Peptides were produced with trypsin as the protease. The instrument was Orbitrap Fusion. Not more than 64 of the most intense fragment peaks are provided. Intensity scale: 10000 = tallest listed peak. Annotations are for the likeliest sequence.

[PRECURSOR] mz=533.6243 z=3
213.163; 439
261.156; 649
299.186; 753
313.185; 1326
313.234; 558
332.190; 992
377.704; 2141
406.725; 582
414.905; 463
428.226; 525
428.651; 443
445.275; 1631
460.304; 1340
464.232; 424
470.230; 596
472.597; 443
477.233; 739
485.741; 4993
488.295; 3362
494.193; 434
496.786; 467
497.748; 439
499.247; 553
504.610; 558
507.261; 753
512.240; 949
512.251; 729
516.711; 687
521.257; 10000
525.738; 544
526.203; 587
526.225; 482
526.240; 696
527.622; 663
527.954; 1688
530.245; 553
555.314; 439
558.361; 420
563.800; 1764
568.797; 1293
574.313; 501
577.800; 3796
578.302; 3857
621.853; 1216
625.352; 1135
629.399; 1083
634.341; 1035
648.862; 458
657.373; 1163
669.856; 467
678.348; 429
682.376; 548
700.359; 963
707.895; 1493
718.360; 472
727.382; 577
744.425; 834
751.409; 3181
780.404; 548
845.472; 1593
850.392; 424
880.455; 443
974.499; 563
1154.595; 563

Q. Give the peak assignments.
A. 261.156 is y2, 313.185 is b5 2+, 313.234 is a3, 332.190 is y3, 377.704 is b6 2+, 428.226 is b7 2+, 445.275 is y4, 460.304 is a4, 477.233 is b8-NH3 2+, 485.741 is b8 2+, 488.295 is b4, 512.251 is b9-H2O 2+, 521.257 is b9 2+, 527.622 is precursor-H2O 3+, 527.954 is precursor-NH3 3+, 558.361 is y5, 568.797 is b10-H2O 2+, 577.800 is b10 2+, 578.302 is b10 2+ 13C, 625.352 is b5, 629.399 is y6, 634.341 is b11 2+, 669.856 is b12 2+, 718.360 is b13-NH3 2+, 744.425 is y7, 845.472 is y8, 974.499 is y9, 1154.595 is b10

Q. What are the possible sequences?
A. RAIFHETDALIANK - 0.99